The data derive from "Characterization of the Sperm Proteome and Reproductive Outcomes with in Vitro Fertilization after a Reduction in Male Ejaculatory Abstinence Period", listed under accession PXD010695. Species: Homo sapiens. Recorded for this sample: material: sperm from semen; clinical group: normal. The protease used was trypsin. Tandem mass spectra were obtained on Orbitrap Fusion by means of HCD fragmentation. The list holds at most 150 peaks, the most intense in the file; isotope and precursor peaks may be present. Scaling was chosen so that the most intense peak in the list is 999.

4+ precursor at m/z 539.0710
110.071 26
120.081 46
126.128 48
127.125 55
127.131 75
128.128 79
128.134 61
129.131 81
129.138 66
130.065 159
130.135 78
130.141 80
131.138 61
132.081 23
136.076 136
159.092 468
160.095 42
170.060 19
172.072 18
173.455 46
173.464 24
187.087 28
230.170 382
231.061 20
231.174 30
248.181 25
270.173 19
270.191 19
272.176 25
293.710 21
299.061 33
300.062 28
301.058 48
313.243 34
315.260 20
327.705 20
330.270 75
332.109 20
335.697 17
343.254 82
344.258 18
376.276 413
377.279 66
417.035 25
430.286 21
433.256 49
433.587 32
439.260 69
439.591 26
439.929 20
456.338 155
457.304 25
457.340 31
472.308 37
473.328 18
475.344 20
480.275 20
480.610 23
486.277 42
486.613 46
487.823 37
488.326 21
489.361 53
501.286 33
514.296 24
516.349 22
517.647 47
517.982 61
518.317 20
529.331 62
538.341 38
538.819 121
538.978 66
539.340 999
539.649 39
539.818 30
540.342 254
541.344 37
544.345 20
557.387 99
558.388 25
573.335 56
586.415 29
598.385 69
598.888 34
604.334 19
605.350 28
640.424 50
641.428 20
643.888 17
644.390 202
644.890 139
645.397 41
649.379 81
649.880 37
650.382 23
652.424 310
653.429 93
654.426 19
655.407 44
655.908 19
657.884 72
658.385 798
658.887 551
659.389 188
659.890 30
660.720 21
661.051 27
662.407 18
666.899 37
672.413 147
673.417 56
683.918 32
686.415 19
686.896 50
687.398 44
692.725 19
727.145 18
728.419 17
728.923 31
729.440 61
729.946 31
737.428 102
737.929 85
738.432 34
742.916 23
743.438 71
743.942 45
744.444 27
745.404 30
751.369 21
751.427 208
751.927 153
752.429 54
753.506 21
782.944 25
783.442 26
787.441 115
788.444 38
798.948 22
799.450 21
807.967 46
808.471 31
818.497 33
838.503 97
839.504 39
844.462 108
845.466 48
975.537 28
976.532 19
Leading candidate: (tmt)-LLTDDGNK(tmt)WLYK(tmt)
Confidence: 0.99
Formula: C92[13C]12H164N19[15N]3O26
Calculated mass: 2152.2501 Da
Error: +2.2 ppm
Share of listed intensity explained: 58%
Bonds covered: 11 of 11
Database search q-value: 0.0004
Taxon: Homo sapiens
Order not shown by the fragments: none
Annotation:
376.28 y1
270.17 y2++
652.42 y3
838.50 y4
598.39 y5++
655.41 y6++
683.92 y7++
798.95 y9++
343.25 b1
456.34 b2
557.39 b3
672.41 b4
787.44 b5
844.46 b6
658.39 b8++
751.43 b9++
807.97 b10++
649.38 b8-H2O++
742.92 b9-NH3++
315.26 a1
172.07 internal GN
231.06 internal DD
332.11 internal TDD
472.31 internal NK(tmt)
516.35 internal K(tmt)W-CO
529.33 internal GNK(tmt)
544.35 internal K(tmt)W
136.08 imm Y
159.09 imm W
230.17 tag ion
126.13 tag reporter
127.13 tag reporter
127.13 tag reporter
128.13 tag reporter
128.13 tag reporter
129.13 tag reporter
129.14 tag reporter
130.14 tag reporter
130.14 tag reporter
131.14 tag reporter
160.10 imm W 13C
231.17 tag ion 13C
344.26 b1 13C
377.28 y1 13C
457.34 b2 13C
558.39 b3 13C
598.89 y5++ 13C
649.88 b8-H2O++ 13C
650.38 b8-H2O++ 13C2
653.43 y3 13C
654.43 y3 13C2
655.91 y6++ 13C
658.89 b8++ 13C
659.39 b8++ 13C2
659.89 b8++ 13C3
673.42 b4 13C
751.93 b9++ 13C
752.43 b9++ 13C2
788.44 b5 13C
799.45 y9++ 13C
808.47 b10++ 13C
839.50 y4 13C
845.47 b6 13C